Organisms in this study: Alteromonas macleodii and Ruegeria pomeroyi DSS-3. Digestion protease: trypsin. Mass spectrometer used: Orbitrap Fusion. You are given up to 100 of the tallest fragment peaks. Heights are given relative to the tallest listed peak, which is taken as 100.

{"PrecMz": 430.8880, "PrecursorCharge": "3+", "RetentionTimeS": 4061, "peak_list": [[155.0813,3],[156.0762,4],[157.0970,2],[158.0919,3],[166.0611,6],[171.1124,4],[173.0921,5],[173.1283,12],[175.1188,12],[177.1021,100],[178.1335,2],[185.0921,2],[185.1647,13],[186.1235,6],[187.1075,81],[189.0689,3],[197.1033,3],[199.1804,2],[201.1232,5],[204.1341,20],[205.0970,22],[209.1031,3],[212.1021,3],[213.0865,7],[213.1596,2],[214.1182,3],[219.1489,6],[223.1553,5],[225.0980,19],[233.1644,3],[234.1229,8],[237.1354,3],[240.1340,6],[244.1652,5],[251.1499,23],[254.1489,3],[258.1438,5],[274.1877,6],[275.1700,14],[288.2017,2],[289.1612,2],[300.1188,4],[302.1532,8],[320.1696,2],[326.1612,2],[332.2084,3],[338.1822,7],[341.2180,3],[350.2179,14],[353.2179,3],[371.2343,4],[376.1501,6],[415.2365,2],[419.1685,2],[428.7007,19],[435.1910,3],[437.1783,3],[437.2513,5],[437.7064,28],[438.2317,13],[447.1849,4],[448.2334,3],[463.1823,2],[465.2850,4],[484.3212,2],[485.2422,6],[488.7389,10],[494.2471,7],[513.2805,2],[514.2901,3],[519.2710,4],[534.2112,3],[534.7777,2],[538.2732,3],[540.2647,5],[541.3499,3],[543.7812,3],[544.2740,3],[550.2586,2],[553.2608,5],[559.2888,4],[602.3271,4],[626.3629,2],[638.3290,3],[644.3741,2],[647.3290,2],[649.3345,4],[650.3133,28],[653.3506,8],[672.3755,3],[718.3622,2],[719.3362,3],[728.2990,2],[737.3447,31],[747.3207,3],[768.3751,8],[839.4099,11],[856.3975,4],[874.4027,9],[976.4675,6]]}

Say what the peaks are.
157.0970,internal SP-CO
177.1021,a2
185.0921,internal SP
185.1647,internal VL-CO
186.1235,y2-H2O
187.1075,y2-NH3
197.1033,internal HS-CO
204.1341,y2
205.0970,b2
213.0865,internal PD
213.1596,internal VL
223.1553,internal LH-CO
225.0980,internal HS
251.1499,internal LH
258.1438,y3-NH3
275.1700,y3
300.1188,internal SPD
320.1696,internal LHS-H2O
338.1822,internal LHS
350.2179,internal VLH
376.1501,internal PDY
428.7007,y8-H2O(2+)
437.1783,internal HSPD
437.2513,internal VLHS
437.7064,y8(2+)
438.2317,y4
447.1849,internal PDYA
463.1823,internal SPDY
485.2422,y9-H2O(2+)
494.2471,y9(2+)
534.7777,y10-H2O(2+)
543.7812,y10(2+)
553.2608,y5
650.3133,y6
719.3362,y7-H2O
737.3447,y7
856.3975,y8-H2O
874.4027,y8

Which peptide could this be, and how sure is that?
GFVLHSPDYAGK
Confidence: 0.99

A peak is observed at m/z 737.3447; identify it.
That's y7 at m/z 737.3447, in other words the last 7 residues (SPDYAGK), charge 1+.

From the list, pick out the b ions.
b2.

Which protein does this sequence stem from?
UPF0301 protein SPO0296 (SPO0296, Q5LX84, Ruegeria pomeroyi), residues 79 to 90.

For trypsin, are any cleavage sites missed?
No missed sites.